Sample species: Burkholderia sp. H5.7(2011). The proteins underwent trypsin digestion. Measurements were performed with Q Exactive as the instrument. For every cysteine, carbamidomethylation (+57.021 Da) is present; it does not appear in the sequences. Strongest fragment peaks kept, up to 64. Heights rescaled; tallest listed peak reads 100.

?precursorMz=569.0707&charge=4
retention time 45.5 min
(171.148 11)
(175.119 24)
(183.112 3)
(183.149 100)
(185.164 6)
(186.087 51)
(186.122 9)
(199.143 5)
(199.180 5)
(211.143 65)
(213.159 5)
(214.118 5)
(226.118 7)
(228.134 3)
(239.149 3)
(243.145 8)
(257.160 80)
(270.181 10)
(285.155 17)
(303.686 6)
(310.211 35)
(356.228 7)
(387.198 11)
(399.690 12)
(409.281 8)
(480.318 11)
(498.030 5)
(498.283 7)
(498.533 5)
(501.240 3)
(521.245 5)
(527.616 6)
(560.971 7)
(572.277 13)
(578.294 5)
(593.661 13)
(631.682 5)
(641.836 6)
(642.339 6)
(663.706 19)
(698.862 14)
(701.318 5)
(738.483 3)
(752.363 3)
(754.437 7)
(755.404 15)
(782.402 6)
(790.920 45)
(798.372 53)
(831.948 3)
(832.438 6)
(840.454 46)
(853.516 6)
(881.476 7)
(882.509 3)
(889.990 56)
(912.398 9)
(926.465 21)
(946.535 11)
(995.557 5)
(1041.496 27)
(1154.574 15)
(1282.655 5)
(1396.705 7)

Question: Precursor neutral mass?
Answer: Multiplying (m/z − 1.00728) by 4 gives a neutral mass of 2272.254 Da.

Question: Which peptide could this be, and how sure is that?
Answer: AGGVPIVVAINKIDKPEANPDR (prob. 99%)

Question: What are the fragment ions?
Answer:
175.119 y1
387.198 y3
501.240 y4
572.277 y5
701.318 y6
798.372 y7
399.690 y7++
926.465 y8
1041.496 y9
521.245 y9++
1154.574 y10
641.836 y11++
1396.705 y12
698.862 y12++
755.404 y13++
790.920 y14++
527.616 y14+++
840.454 y15++
889.990 y16++
593.661 y16+++
946.535 y17++
663.706 y18+++
186.087 b3
285.155 b4
782.402 y14-NH3++
831.948 y15-NH3++
881.476 y16-NH3++
257.160 a4
171.148 int. VV-CO
183.149 int. PI-CO
185.164 int. IV-CO
199.143 int. VV
211.143 int. PI
213.159 int. IV
214.118 int. GGV
228.134 int. IN
243.145 int. NK
270.181 int. VVA
310.211 int. VPI
356.228 int. INK
409.281 int. VPIV
480.318 int. PIVVA
642.339 y11++ isotope

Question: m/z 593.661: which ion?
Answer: The peak at m/z 593.661 is assigned to y16+++, which represents the last 16 residues (VVAINKIDKPEANPDR), charge 3+.

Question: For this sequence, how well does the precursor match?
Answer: The m/z calculates to 569.0708, so the error is -0.1 ppm.

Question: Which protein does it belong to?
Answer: Translation initiation factor IF-2 (infB, A0A107YM86, Burkholderia ubonensis), residues 567 to 588; the same sequence is also encoded elsewhere (other genes: 1).

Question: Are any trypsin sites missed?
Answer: 1 altogether: after K12.